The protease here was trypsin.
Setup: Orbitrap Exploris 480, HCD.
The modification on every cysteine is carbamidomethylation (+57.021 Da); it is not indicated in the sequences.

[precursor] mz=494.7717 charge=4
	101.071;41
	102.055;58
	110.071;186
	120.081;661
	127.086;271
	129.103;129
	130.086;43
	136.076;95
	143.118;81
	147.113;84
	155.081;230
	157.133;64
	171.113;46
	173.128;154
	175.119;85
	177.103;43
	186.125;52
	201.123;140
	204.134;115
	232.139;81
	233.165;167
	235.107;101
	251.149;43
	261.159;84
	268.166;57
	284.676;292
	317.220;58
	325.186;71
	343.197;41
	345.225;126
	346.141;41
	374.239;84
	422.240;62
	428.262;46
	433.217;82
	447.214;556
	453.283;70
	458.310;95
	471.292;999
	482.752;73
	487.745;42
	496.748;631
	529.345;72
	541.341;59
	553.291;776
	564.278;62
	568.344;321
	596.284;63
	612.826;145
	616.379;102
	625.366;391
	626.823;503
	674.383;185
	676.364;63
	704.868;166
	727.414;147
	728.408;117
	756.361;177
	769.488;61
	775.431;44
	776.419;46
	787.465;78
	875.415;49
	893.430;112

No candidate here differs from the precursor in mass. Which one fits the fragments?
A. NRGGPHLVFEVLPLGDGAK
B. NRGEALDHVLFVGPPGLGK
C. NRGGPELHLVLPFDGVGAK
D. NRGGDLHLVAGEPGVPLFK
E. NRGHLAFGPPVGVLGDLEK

Candidate B. Compare the matched b and y ions: 2 for A, 15 for B, 2 for C, 2 for D and 3 for E.

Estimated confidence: 99%
Fragment matches: 147.11 = y1, 204.13 = y2, 317.22 = y3, 374.24 = y4, 471.29 = y5, 568.34 = y6, 284.68 = y6++, 625.37 = y7, 756.36 = b7, 447.21 = b8++, 496.75 = b9++, 553.29 = b10++, 626.82 = b11++, 676.36 = b12++, 704.87 = b13++, 129.10 = y1-H2O, 130.09 = y1-NH3, 186.13 = y2-H2O, 875.42 = b8-H2O, 487.75 = b9-H2O++, 127.09 = int(GP-CO), 143.12 = int(GL-CO), 155.08 = int(GP), 171.11 = int(GL), 233.17 = int(LF-CO), 261.16 = int(LF), 268.17 = int(PGL), 325.19 = int(PGLG), 422.24 = int(PPGLG), 102.06 = Imm-E, 110.07 = Imm-H, 120.08 = Imm-F